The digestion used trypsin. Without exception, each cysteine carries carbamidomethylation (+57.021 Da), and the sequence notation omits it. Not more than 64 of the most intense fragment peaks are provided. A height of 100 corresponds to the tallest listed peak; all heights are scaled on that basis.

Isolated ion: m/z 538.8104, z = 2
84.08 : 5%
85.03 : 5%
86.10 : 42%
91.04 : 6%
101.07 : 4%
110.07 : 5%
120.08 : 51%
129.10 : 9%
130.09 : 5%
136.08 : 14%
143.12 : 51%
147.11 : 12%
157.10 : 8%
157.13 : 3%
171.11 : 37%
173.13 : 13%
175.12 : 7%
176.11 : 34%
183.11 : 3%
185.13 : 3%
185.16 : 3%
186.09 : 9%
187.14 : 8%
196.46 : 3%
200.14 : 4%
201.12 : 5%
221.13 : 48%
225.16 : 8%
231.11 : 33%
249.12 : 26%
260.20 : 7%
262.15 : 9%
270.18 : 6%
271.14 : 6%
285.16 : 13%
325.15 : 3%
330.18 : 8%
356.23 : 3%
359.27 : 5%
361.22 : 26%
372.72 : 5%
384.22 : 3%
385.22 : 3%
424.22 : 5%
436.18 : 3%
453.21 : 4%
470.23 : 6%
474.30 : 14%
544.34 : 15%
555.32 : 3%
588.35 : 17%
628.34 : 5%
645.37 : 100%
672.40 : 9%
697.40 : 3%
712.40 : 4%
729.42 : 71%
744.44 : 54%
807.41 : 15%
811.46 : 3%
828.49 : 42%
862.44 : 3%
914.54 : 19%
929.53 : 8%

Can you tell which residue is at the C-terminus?
Lysine (K)

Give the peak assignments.
imm K-NH3 84.08; imm L/I 86.10; imm Q 101.07; imm F 120.08; y1-H2O 129.10; y1-NH3 130.09; y1 147.11; internal VG 157.10; internal TV-CO 173.13; internal TV-H2O 183.11; internal GQ 186.09; internal TV 201.12; a2 221.13; b2-H2O 231.11; b2 249.12; y2 260.20; internal VGQ 285.16; b3-H2O 330.18; y3 359.27; y5 544.34; y6 672.40; y7-NH3 712.40; y7 729.42; y8-NH3 811.46; y8 828.49; y9 929.53

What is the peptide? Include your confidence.
FTVGQGQVIK - 0.99

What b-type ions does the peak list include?
b2.

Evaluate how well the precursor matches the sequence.
The expected m/z is 538.8086, making the error +3.4 ppm.

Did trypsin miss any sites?
None present.